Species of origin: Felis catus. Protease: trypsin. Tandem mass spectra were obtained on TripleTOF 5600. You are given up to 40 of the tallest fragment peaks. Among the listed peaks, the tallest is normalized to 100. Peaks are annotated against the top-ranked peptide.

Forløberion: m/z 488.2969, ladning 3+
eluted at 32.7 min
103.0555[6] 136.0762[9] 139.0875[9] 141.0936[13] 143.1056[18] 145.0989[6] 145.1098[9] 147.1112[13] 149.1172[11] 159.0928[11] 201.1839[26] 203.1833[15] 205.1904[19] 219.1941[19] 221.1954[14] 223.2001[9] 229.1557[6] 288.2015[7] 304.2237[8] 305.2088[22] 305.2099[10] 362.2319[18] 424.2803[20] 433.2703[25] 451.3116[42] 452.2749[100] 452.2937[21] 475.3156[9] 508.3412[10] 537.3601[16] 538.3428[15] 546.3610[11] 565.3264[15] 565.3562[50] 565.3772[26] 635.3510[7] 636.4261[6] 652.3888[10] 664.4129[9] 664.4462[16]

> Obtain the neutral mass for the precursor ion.
(m/z − 1.00728) × 3 = 1461.869 Da.

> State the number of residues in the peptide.
7 amino acid residues.

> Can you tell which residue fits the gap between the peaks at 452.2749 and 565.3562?
Measured gap 113.0813 versus residue mass 113.0841: a match to leucine or isoleucine (L/I).

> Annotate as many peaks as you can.
y1	451.3116
y2	538.3428
y3	652.3888
b1	452.2749
b2	565.3562
y3-NH3	635.3510
a1	424.2803
a2	537.3601
a3	636.4261
intact tag	305.2088

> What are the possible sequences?
(+304.21)-FLVFNSK(+304.21)
Confidence in the match: 0.99

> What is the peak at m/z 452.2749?
The m/z 452.2749 peak is b1, meaning the first residue (F), charge 1+.